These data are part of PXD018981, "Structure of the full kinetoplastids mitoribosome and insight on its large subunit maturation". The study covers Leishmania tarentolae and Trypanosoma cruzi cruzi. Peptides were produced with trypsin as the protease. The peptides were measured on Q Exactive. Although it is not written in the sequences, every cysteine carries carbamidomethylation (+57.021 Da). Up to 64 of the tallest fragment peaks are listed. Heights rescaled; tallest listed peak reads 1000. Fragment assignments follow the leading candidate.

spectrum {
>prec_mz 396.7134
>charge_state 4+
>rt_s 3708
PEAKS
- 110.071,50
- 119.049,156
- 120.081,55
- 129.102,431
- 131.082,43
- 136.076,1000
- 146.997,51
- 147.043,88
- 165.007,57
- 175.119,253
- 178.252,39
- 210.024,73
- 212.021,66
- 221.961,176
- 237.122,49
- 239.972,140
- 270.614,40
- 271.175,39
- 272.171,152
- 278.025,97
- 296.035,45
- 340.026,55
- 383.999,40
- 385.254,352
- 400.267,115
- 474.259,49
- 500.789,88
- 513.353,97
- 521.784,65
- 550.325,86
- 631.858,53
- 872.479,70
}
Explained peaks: 175.12 -> y1; 272.17 -> y2; 400.27 -> y3; 513.35 -> y4; 872.48 -> y7; 500.79 -> y8++; 550.33 -> y9++; 631.86 -> y10++; 474.26 -> y12+++; 136.08 -> Y immonium
Putative peptide: YGTYVKNNMLKPR
How sure: confident
Alternative assignments: none found
Formula: C71H114N20O19S
Explained intensity: 47%
Precursor neutral mass: 1582.824 Da